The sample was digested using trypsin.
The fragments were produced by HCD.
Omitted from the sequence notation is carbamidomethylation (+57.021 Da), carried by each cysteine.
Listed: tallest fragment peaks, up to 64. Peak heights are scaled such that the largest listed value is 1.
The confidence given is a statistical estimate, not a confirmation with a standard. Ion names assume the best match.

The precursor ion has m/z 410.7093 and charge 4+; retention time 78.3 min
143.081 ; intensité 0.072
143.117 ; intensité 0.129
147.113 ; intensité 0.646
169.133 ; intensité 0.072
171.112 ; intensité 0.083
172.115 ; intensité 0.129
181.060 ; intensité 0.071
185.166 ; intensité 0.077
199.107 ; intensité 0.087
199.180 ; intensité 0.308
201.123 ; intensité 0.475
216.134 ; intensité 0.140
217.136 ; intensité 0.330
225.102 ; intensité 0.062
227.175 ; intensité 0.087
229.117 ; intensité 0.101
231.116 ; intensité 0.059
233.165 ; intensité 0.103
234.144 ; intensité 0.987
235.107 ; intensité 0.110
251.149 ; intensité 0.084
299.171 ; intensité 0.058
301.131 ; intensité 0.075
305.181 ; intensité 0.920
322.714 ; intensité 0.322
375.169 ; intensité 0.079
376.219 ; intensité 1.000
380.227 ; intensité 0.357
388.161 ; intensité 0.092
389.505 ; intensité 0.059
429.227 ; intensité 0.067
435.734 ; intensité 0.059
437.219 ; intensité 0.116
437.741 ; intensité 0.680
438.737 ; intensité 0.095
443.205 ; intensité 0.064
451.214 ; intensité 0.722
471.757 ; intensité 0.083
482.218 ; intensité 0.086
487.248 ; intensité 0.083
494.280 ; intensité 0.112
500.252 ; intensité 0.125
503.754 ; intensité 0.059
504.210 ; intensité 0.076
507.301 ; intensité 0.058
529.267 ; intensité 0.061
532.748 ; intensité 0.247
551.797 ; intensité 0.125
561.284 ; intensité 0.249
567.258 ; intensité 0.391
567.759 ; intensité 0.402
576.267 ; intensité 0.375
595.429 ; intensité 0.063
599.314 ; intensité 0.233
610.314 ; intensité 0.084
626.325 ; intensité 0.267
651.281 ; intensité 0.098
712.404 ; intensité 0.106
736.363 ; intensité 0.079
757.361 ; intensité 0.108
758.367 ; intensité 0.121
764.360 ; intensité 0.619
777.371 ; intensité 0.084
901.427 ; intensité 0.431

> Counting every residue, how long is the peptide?
Residues: 14.

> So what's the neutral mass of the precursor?
1638.808 Da; that is (m/z − 1.00728) times 4.

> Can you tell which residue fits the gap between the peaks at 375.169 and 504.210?
With a residue mass of 129.043, glutamate (E) matches the gap of 129.041.

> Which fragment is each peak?
143.081	internal AA
147.113	y1+
201.123	internal SI
216.134	y2-H2O+
234.144	y2+
251.149	internal IH
301.131	internal HY
305.181	y3+
375.169	b3+
376.219	y4+
388.161	internal HYS
438.737	y8++
451.214	b7++
504.210	b4+
532.748	b8++
561.284	internal FIHY
567.258	b9-H2O++
567.759	b9-H2O++ M+1
576.267	b9++
651.281	b5+
764.360	b6+
901.427	b7+

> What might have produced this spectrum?
KMDEFIHYSIAASK
Probability: 0.99